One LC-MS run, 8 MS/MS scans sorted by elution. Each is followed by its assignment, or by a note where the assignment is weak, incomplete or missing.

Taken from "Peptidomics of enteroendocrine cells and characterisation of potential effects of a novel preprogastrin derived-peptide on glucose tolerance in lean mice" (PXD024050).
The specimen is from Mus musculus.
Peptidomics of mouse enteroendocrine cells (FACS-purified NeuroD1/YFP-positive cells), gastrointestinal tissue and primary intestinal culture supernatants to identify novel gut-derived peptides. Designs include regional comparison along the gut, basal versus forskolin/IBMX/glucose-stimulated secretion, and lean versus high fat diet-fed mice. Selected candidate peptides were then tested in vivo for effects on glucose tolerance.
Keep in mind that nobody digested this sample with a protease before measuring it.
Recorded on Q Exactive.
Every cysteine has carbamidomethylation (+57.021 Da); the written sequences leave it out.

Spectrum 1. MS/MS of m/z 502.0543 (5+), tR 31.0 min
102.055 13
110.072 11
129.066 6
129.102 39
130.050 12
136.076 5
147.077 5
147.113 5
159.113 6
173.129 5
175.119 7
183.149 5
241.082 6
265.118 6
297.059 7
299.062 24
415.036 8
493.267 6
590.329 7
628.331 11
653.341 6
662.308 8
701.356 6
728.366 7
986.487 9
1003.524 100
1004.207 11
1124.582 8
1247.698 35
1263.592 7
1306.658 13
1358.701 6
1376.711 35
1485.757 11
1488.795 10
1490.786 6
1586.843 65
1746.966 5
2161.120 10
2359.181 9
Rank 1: (+42.01)-SESGSKSSQPLASKQEKDGTEKR (high, 90%)
Modified residues: acetylation on the N-terminus | Elemental formula: C101H172N32O42 | Order not fixed by the main ion series: G4-Q9, P10-L11, S13-D18, G19-K22
Fragment ions: 102.055 [a1], 130.050 [b1], 175.119 [y1], 241.082 [b2-H2O], 590.329 [y5], 653.341 [y11^2], 1124.582 [y21^2], 1358.701 [y12-H2O], 1376.711 [y12], 1586.843 [y14], 2161.120 [y20], 2359.181 [y22-H2O]

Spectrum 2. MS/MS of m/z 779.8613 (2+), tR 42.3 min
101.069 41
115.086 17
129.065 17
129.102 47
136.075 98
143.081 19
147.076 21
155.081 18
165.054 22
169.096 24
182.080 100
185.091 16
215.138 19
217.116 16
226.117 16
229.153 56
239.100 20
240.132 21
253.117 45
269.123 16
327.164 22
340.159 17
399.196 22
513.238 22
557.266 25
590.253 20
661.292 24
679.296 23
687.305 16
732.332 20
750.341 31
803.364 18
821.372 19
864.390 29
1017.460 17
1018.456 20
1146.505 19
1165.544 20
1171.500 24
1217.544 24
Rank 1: GAQSAAAATGSYGAAAAY (low, 60%)
Fragment ions: 129.065 [b2], 136.075 [imm. Y], 182.080 [y1], 253.117 [y2], 557.266 [b7], 1018.456 [b12-H2O], 1146.505 [b14-H2O], 1217.544 [b15-H2O]

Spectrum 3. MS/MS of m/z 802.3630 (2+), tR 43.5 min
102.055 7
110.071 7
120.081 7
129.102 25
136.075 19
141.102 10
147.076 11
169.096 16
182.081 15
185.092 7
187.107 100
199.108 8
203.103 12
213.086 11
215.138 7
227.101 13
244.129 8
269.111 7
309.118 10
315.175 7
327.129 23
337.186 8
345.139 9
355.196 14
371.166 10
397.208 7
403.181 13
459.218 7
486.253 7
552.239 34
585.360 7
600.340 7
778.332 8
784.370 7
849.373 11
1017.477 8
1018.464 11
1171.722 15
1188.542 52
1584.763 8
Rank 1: ETNAPSTIRDYSSY (high, 90%)
Modified residues: none | Elemental formula: C68H102N18O27 | Protein match: Keratin, type I cytoskeletal 20 (Krt20, Q9D312) | Taxon: Mus musculus | Order not fixed by the main ion series: E1-N3, P5-S12
Fragment ions: 102.055 [a1], 136.075 [imm. Y], 182.081 [y1], 203.103 [a2], 213.086 [b2-H2O], 269.111 [y2], 327.129 [b3-H2O], 345.139 [b3], 1188.542 [y10]

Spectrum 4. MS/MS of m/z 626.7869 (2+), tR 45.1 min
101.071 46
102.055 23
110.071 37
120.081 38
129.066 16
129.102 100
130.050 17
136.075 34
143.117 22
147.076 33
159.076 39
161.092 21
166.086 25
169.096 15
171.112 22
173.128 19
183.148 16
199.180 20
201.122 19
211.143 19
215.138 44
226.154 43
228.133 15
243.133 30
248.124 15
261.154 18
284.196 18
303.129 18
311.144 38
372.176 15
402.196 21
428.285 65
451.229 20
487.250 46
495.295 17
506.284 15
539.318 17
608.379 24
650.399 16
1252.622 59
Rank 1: SSQVMQGMGVSAA (high, 90%)
Modified residues: none | Elemental formula: C49H85N15O19S2 | Protein match: Heterogeneous nuclear ribonucleoprotein F (Hnrnpf, Q9Z2X1) | Taxon: Mus musculus | Order not fixed by the main ion series: S1-Q3, M5-V10
Fragment ions: 101.071 [imm. Q], 147.076 [a2], 161.092 [y2], 248.124 [y3], 303.129 [b3], 402.196 [b4]

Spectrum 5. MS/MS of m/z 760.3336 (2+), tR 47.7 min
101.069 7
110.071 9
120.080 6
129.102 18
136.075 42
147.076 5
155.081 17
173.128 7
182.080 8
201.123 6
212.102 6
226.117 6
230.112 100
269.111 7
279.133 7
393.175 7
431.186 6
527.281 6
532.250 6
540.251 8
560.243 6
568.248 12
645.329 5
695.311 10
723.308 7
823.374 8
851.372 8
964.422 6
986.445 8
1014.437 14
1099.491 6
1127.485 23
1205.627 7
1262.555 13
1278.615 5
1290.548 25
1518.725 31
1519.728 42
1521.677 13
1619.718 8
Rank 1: (+42.01)-AYPGHPGAGGGYYPGG (high, 90%)
Modified residues: acetylation on the N-terminus | Elemental formula: C70H90N18O21 | Protein match: Sorcin (Sri, Q6P069) | Taxon: Mus musculus | Order not fixed by the main ion series: A1-G4, P6-G11, P14-G16
Fragment ions: 110.071 [imm. H], 136.075 [imm. Y], 155.081 [int PG], 212.102 [y3-H2O], 226.117 [int PGA], 230.112 [y3], 393.175 [y4], 431.186 [b4], 540.251 [a5], 568.248 [b5], 964.422 [b11], 1099.491 [a12], 1127.485 [b12], 1262.555 [a13], 1290.548 [b13]

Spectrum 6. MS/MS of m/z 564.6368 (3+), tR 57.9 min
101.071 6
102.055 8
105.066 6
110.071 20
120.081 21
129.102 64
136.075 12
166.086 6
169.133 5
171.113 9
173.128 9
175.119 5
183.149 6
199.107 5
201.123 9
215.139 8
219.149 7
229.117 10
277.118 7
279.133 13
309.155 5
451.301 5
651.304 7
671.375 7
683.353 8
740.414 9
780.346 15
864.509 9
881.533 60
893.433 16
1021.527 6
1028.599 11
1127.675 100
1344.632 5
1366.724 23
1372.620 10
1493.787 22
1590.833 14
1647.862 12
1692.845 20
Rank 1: TPKGSSLKIEERAEF (very high, 99%)
Modified residues: none | Elemental formula: C74H122N20O25 | Protein match: Caldesmon 1 (Cald1, E9QA15) | Taxon: Mus musculus | Order not fixed by the main ion series: G4-L7, E11-E14
Fragment ions: 102.055 [imm. E], 120.081 [imm. F], 166.086 [y1], 171.113 [a2], 199.107 [b2], 277.118 [y2-H2O], 651.304 [y5], 671.375 [b7], 683.353 [y12^2], 780.346 [y6], 893.433 [y7], 1021.527 [y8], 1493.787 [y13], 1590.833 [y14]

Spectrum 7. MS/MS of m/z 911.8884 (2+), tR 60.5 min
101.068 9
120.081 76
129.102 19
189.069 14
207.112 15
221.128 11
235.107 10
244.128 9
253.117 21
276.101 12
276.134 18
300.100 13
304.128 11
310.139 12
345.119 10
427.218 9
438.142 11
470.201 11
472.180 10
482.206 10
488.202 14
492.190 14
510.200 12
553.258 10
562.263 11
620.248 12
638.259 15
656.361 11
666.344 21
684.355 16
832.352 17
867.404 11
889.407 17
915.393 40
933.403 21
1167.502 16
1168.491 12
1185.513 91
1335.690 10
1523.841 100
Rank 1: GMSSFQPGFGSAGGSNTFS (high, 90%)
Modified residues: none | Elemental formula: C78H111N21O28S | Protein match: Keratin, type II cytoskeletal 8 (Krt8, P11679) | Taxon: Mus musculus | Order not fixed by the main ion series: G1-M2, S4-F5, P7-T17, F18-S19
Fragment ions: 120.081 [imm. F], 189.069 [b2], 235.107 [y2-H2O], 253.117 [y2], 276.101 [b3], 276.134 [int FQ], 345.119 [b4-H2O], 482.206 [a5], 492.190 [b5-H2O], 510.200 [b5], 620.248 [b6-H2O], 638.259 [b6], 1167.502 [y13-H2O], 1168.491 [y13-NH3], 1185.513 [y13]

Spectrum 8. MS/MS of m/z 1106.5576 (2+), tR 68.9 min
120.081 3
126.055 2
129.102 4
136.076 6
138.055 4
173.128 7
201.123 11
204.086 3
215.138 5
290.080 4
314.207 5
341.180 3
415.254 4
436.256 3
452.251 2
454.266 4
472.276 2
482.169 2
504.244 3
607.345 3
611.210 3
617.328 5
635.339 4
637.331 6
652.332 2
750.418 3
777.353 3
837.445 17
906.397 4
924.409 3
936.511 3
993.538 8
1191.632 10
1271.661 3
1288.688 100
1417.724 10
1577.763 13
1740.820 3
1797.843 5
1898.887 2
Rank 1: SLLTGYCEPPTGVSLREGLY (high, 90%)
Modified residues: only the fixed ones | Elemental formula: C98H154N24O32S | Protein match: Cytochrome c1, heme protein, mitochondrial (Cyc1, Q9D0M3) | Taxon: Mus musculus | Order not fixed by the main ion series: S1-L2, P10-T11, R16-Y20
Fragment ions: 136.076 [imm. Y], 173.128 [a2], 201.123 [b2], 215.138 [int LT], 290.080 [int CE], 314.207 [b3], 415.254 [b4], 452.251 [int PPTGV], 454.266 [b5-H2O], 472.276 [b5], 482.169 [int TGYC], 607.345 [a6], 617.328 [b6-H2O], 635.339 [b6], 637.331 [y5], 750.418 [y6], 777.353 [b7-H2O], 837.445 [y7], 906.397 [b8-H2O], 924.409 [b8], 936.511 [y8], 993.538 [y9], 1191.632 [y11], 1271.661 [y12-NH3], 1288.688 [y12], 1417.724 [y13], 1577.763 [y14], 1740.820 [y15], 1797.843 [y16], 1898.887 [y17]